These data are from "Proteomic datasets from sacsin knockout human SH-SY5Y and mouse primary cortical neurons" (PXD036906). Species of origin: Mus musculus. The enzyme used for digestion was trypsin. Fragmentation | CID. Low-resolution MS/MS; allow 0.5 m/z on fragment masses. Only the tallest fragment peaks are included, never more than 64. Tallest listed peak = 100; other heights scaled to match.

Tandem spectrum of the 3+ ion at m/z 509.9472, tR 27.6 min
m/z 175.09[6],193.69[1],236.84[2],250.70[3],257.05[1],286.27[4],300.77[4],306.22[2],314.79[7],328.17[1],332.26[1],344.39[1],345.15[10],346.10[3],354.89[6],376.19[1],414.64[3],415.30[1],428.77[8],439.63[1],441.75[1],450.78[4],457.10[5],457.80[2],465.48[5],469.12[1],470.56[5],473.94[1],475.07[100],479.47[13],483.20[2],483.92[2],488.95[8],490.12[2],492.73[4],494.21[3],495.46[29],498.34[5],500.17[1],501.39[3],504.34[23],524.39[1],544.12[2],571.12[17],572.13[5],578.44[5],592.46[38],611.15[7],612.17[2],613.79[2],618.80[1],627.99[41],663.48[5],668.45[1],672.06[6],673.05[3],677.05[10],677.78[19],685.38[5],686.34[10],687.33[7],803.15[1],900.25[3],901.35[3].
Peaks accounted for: b(9)^2+ (627.99); b(8)^2+ (592.46); b(10)^2+ (677.78); y(5) (571.12); b(6)^2+ (479.47); y(3) (345.15); b(5)^2+ (428.77); b(3)-NH3 (611.15); y(1) (175.09); y(6) (672.06); y(4)-NH3 (457.10); y(5) isotope (572.13); y(5)^2+ (286.27); y(8)^2+ (450.78); y(8) (900.25); y(6) isotope (673.05); b(3)-NH3 isotope (612.17); b(2)-NH3 (483.20)
Top hit: (tmt)-RNQPMTPEAVR, 99%
Modifications: a TMT 6/10/11-plex tag on the N-terminus
Theoretical neutral mass: 1526.8190 Da
Cleavages seen: 6 of 10
From protein: Peroxisomal multifunctional enzyme type 2 (Hsd17b4, P51660)
Taxon: Mus musculus
Precursor neutral mass: 1526.820 Da
Order not fixed by the main ion series: R1-Q3, P4-M5, P7-E8